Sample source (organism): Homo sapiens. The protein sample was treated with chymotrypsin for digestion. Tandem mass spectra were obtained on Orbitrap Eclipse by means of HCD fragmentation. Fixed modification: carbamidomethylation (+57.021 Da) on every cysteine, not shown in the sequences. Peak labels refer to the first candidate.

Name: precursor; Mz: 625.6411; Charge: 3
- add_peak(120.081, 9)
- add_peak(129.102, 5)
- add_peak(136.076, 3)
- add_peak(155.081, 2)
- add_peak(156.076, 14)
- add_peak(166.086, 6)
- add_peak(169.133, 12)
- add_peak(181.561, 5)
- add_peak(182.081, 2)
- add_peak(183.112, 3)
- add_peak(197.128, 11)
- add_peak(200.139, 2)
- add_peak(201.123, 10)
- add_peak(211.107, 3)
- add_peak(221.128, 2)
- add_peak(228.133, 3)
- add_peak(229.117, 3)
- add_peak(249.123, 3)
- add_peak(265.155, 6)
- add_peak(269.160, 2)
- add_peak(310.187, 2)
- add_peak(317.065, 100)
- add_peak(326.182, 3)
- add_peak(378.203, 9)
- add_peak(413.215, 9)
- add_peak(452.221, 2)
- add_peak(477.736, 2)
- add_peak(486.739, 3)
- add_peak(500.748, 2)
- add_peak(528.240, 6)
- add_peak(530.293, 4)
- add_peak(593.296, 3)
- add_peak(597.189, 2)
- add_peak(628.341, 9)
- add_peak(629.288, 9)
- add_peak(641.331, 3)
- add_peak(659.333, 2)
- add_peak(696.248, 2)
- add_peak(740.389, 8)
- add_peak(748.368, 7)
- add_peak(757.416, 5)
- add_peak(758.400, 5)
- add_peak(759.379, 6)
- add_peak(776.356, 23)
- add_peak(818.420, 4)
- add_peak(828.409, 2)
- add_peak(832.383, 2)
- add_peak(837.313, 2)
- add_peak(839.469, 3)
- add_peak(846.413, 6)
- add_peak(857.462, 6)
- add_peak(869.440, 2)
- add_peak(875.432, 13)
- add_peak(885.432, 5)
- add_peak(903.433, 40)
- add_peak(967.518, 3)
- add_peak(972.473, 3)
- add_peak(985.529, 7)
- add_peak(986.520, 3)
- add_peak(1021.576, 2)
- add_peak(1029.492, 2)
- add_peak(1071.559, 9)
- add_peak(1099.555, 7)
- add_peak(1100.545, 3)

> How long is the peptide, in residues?
The peptide is 18 residues long.

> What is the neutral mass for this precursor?
Applying (m/z − 1.00728) × 3 yields 1873.901 Da.

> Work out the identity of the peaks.
120.081 [imm(F)], 156.076 [y1], 269.160 [y2], 326.182 [y3], 413.215 [y4], 452.221 [b9^2], 477.736 [y9-18^2], 486.739 [y9^2], 500.748 [b10^2], 528.240 [y5], 628.341 [b6], 629.288 [y6], 759.379 [b7], 776.356 [y7], 818.420 [a8], 828.409 [b8-18], 846.413 [b8], 875.432 [y8], 903.433 [b9], 972.473 [y9], 1029.492 [y10], 1071.559 [a11], 1099.555 [b11]

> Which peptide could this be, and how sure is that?
ALRTGEMSGPVFTDSGIH (0.99)

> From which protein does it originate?
Peptidyl-prolyl cis-trans isomerase NIMA-interacting 1 (PIN1, Q13526), residues 140 to 157.

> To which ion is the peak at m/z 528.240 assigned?
The ion y5 accounts for m/z 528.240: the last 5 residues (DSGIH), charge 1+.